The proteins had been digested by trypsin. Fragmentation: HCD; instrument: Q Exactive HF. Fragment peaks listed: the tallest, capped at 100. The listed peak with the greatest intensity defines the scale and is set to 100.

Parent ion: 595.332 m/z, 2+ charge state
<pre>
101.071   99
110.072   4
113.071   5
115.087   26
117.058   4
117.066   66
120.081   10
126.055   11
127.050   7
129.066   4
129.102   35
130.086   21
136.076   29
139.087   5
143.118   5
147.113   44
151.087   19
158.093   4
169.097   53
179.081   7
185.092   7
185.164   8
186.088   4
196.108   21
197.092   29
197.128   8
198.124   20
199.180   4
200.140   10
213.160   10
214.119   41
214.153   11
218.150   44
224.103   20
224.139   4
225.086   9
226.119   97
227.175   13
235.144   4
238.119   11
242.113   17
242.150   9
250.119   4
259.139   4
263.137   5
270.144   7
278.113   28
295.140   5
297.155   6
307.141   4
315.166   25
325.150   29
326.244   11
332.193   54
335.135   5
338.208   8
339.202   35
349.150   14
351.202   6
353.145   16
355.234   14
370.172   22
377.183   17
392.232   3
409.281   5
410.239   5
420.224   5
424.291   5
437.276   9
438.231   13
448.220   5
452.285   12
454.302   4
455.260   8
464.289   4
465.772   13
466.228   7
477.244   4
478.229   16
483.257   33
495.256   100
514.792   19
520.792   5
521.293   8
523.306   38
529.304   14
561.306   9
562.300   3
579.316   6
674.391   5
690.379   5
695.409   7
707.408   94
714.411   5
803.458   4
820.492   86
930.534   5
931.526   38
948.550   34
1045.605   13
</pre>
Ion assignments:
imm Q 101.07
a1 117.07
y1-H2O 129.10
y1-NH3 130.09
imm Y 136.08
y1 147.11
int NA-CO 158.09
int LV-CO 185.16
int NA 186.09
int PQ-CO 198.12
int LL-CO 199.18
y2-H2O 200.14
int LV 213.16
a2 214.12
int QL-CO 214.15
y2 218.15
b2-H2O 224.10
int PQ 226.12
int LL 227.18
int VY-CO 235.14
b2 242.11
int QL 242.15
int YN-CO 250.12
int VY 263.14
int YN 278.11
y3-NH3 315.17
int LLV 326.24
y3 332.19
int PQL 339.20
int YNA 349.15
b3-NH3 353.15
int QLL 355.23
b3 370.17
int VYN 377.18
int VYNA 448.22
int PQLL 452.29
int QLLV 454.30
a4 455.26
b4-NH3 466.23
y4-H2O 477.24
y4-NH3 478.23
b4 483.26
y4 495.26
y9-NH3++ 514.79
y9++ 523.31
b5-NH3 579.32
y6-NH3 690.38
b6 695.41
y6 707.41
y7-NH3 803.46
y7 820.49
y8-NH3 931.53
y8 948.55
y9 1045.61
Hits: {"[Carbamidomethyl]-SPQLLVYNAK": "85%"}
PTMs: carbamidomethylation on the N-terminus; Chemical formula: C54H88N14O16; Bonds covered: 8 of 9; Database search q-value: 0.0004; Precursor neutral mass: 1188.649 Da